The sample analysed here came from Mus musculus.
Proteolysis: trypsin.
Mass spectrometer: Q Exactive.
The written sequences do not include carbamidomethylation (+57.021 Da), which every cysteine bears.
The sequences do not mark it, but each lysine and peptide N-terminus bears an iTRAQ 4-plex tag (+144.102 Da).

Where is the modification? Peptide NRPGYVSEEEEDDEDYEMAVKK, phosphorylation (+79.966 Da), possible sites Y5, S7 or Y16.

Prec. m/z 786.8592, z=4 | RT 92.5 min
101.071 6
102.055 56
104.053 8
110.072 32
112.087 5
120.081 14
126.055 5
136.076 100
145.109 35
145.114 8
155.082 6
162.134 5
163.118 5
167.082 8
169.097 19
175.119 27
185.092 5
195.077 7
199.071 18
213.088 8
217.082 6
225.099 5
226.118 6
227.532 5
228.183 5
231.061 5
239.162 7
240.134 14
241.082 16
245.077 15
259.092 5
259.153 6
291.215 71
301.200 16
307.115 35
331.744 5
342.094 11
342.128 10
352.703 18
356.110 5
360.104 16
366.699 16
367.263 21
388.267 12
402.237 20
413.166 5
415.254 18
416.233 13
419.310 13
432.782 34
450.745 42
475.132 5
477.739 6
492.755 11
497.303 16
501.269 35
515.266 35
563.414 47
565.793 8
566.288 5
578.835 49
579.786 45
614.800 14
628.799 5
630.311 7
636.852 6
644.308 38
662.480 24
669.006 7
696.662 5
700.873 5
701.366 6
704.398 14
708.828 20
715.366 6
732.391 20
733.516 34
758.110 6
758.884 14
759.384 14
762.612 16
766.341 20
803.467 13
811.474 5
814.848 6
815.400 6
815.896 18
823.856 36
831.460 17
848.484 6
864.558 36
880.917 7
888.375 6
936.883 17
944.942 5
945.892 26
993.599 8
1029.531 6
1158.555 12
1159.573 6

The site is S7: NRPGYVS(+79.97)EEEEDDEDYEMAVKK. A modification at S7 accounts for b5^2 at 366.699, b5 at 732.391 and b6 at 831.460, whereas one at Y5 does not. S7 fits y7^2 at 578.835, y11^2 at 815.896 and y13^2 at 944.942; the alternative, Y16, fails to.

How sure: 0.99
Interpreted peaks:
mz,ion
291.215,y1
563.414,y2
662.480,y3
331.744,y3^2
733.516,y4
367.263,y4^2
864.558,y5
432.782,y5^2
993.599,y6
497.303,y6^2
578.835,y7^2
700.873,y9^2
815.896,y11^2
944.942,y13^2
259.153,b1
415.254,b2
732.391,b5
366.699,b5^2
831.460,b6
416.233,b6^2
715.366,b5-NH3
450.745,b7-H3PO4^2
1029.531,b8-H3PO4
515.266,b8-H3PO4^2
579.786,b9-H3PO4^2
644.308,b10-H3PO4^2
708.828,b11-H3PO4^2
766.341,b12-H3PO4^2
823.856,b13-H3PO4^2
888.375,b14-H3PO4^2
945.892,b15-H3PO4^2
704.398,a5
803.467,a6
155.082,int(PG)
217.082,int(ED-CO)
231.061,int(DD)
241.082,int(EE-H2O)
245.077,int(ED)
259.092,int(EE)
342.094,int(EDD-H2O)
360.104,int(EDD)
475.132,int(DDED)
102.055,imm E
104.053,imm M
112.087,imm R-NH3
136.076,imm Y
145.109,whole tag